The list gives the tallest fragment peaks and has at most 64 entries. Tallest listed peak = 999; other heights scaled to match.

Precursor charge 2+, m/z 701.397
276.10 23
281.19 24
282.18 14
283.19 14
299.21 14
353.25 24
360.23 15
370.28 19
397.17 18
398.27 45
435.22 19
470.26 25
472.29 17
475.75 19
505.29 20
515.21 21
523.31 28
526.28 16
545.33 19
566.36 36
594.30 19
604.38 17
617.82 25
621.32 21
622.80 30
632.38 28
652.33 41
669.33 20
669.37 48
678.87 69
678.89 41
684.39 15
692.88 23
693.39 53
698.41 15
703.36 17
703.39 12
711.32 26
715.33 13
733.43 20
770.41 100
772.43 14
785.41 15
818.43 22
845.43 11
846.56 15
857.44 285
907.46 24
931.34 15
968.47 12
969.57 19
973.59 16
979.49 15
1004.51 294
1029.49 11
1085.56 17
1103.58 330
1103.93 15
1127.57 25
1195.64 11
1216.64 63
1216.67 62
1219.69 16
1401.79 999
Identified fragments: 669.37 -> y5, 770.41 -> y6, 857.44 -> y7, 1004.51 -> y8, 1103.58 -> y9, 1216.67 -> y10, 299.21 -> b2, 398.27 -> b3, 632.38 -> b5, 733.43 -> b6, 652.33 -> y5-NH3, 282.18 -> b2-NH3, 475.75 -> b8-NH3++, 370.28 -> a3, 604.38 -> a5, 692.88 -> p-NH3++, 1401.79 -> p, 360.23 -> int LVF
Sequence: (+57.02)-KLVFSTFSLFR - probable; else K(+57.02)LVFSTFSLFR - outside chance
Calculated mass: 1400.7816 Da
Matched intensity: 70%
Bonds covered: 6 of 10
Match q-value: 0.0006
Neutral mass: 1400.779 Da
Order not fixed by the main ion series: F7-R11

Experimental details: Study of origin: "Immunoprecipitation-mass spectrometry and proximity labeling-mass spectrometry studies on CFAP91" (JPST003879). Sample: Mus musculus. Sample details: method: nanoLC-MS/MS, timsTOF Pro. Digested with trypsin.